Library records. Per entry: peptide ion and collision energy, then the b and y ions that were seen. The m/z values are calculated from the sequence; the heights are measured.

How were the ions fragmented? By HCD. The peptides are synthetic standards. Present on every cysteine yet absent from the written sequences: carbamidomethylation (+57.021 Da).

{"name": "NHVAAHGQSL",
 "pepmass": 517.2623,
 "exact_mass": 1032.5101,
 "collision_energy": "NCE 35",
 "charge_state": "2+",
 "peak_mz": [110.071, 132.102, 219.134, 252.109, 315.659, 342.177, 344.170, 347.193, 351.178, 408.199, 422.215, 451.715, 460.241, 493.252, 541.273, 612.310, 630.311, 683.347, 687.332, 782.416, 815.391],
 "h": [3798, 800, 1700, 9999, 1600, 200, 2199, 200, 3501, 2400, 1200, 1000, 1000, 1999, 1899, 800, 600, 2300, 1000, 3000, 300],
 "annotation": ["imm. H", "y1", "y2", "b2", "b6++", "y7++", "b7++", "y3", "b3", "b8++", "b4", "b9++", "y9++", "b5", "y5", "y6", "b6", "y7", "b7", "y8", "b8"]}

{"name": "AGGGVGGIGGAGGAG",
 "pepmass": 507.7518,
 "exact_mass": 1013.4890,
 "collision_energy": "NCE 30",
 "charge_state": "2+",
 "peak_mz": [129.066, 147.076, 186.087, 204.098, 243.109, 261.119, 332.156, 342.177, 389.178, 399.199, 446.199, 456.220, 559.283, 569.304, 616.305, 673.326, 683.347, 754.384, 772.395, 811.406, 868.427],
 "h": [3999, 9101, 4699, 2400, 7597, 4099, 1700, 7997, 2199, 1400, 9398, 2900, 1400, 3100, 1000, 2500, 4199, 1899, 700, 1400, 9999],
 "annotation": ["b2", "y2", "b3", "y3", "b4", "y4", "y5", "b5", "y6", "b6", "y7", "b7", "y8", "b8", "y9", "y10", "b10", "b11", "y11", "b12", "b13"]}

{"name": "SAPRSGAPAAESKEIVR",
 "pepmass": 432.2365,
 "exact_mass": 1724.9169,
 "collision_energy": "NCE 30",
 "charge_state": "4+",
 "peak_mz": [159.076, 175.119, 274.187, 322.708, 366.224, 367.208, 387.271, 398.209, 430.745, 466.264, 501.783, 516.314, 517.942, 523.290, 546.969, 550.309, 556.284, 627.321, 644.409, 731.441, 860.484, 931.521, 1002.558],
 "h": [1300, 400, 200, 200, 1100, 1500, 500, 200, 200, 900, 900, 1400, 300, 9999, 500, 1500, 200, 700, 400, 800, 400, 300, 100],
 "annotation": ["b2", "y1", "y2", "y5++", "y6++", "y10+++", "y3", "b9++", "y7++", "y8++", "y9++", "y4", "b16+++", "y15+++", "y16+++", "y10++", "b6", "b7", "y5", "y6", "y7", "y8", "y9"]}

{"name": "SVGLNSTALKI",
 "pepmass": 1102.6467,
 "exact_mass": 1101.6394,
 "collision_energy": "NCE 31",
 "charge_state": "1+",
 "peak_mz": [187.108, 244.129, 260.197, 357.213, 373.281, 444.318, 471.256, 545.366, 558.288, 632.398, 659.336, 730.373, 746.441, 843.457, 916.546, 971.552],
 "h": [1970, 6362, 9999, 3789, 3484, 5151, 6362, 5908, 3789, 8637, 1970, 8485, 4394, 6210, 8334, 5302],
 "annotation": ["b2", "b3", "y2", "b4", "y3", "y4", "b5", "y5", "b6", "y6", "b7", "b8", "y7", "b9", "y9", "b10"]}

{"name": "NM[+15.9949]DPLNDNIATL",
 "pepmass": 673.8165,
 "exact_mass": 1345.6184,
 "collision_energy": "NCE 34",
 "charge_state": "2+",
 "peak_mz": [132.102, 233.150, 262.086, 304.187, 377.113, 474.165, 587.249, 701.292, 816.319, 930.362, 1043.446],
 "h": [3899, 9999, 4599, 500, 3899, 1000, 4099, 2700, 1999, 5600, 900],
 "annotation": ["y1", "y2", "b2", "y3", "b3", "b4", "b5", "b6", "b7", "b8", "b9"]}

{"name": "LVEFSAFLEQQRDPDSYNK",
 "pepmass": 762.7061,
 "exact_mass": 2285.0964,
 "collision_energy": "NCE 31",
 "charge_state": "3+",
 "peak_mz": [131.081, 147.113, 213.160, 261.156, 342.202, 424.219, 489.271, 511.251, 561.762, 576.303, 625.792, 626.278, 647.340, 690.313, 723.331, 746.855, 820.389, 838.358, 855.908, 899.424, 972.958, 994.459, 1037.479, 1070.503, 1087.013, 1122.517, 1250.576, 1379.619, 1492.703, 1639.771, 1797.840],
 "h": [100, 1300, 9999, 4499, 3300, 1400, 200, 4799, 200, 100, 900, 800, 200, 1600, 7699, 2199, 3601, 500, 3000, 5400, 4699, 800, 9198, 200, 1000, 900, 900, 1600, 800, 400, 200],
 "annotation": ["y2++", "y1", "b2", "y2", "b3", "y3", "b4", "y4", "y9++", "b5", "y10++", "y5", "b6", "y11++", "y6", "y12++", "y13++", "y7", "y14++", "y15++", "y16++", "y8", "y17++", "b18++", "y18++", "y9", "y10", "y11", "y12", "y13", "y15"]}

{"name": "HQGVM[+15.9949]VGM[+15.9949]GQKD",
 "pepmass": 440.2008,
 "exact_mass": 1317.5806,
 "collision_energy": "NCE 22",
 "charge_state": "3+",
 "peak_mz": [134.045, 211.611, 262.140, 266.125, 285.129, 297.631, 323.146, 326.142, 334.663, 363.174, 375.676, 390.198, 422.215, 436.691, 447.220, 449.194, 465.202, 529.231, 569.250, 593.279, 594.255, 651.277, 668.318, 725.340, 750.345, 872.375, 897.380, 1057.455],
 "h": [600, 300, 1000, 400, 9999, 600, 300, 1300, 1200, 3000, 1400, 100, 6601, 1000, 3000, 1200, 300, 300, 6601, 100, 3798, 6699, 1500, 1400, 4199, 200, 300, 200],
 "annotation": ["y1", "b4++", "y2", "b2", "b5++", "y5++", "b3", "y6++", "b6++", "b7++", "y7++", "y3", "b4", "b8++", "y4", "y8++", "b9++", "b10++", "b5", "b11++", "y5", "y6", "b6", "b7", "y7", "b8", "y8", "b10"]}

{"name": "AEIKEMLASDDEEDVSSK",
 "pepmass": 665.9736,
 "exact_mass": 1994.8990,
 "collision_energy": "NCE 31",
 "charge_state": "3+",
 "peak_mz": [147.113, 201.087, 234.145, 321.177, 420.245, 535.272, 571.309, 664.315, 702.349, 793.357, 815.433, 886.470, 908.384, 1023.411, 1088.529, 1110.443, 1181.480],
 "h": [6899, 7900, 3601, 9999, 4199, 4699, 3601, 7797, 8998, 7201, 7797, 5600, 8500, 4699, 1200, 6699, 3701],
 "annotation": ["y1", "b2", "y2", "y3", "y4", "y5", "b5", "y6", "b6", "y7", "b7", "b8", "y8", "y9", "b10", "y10", "y11"]}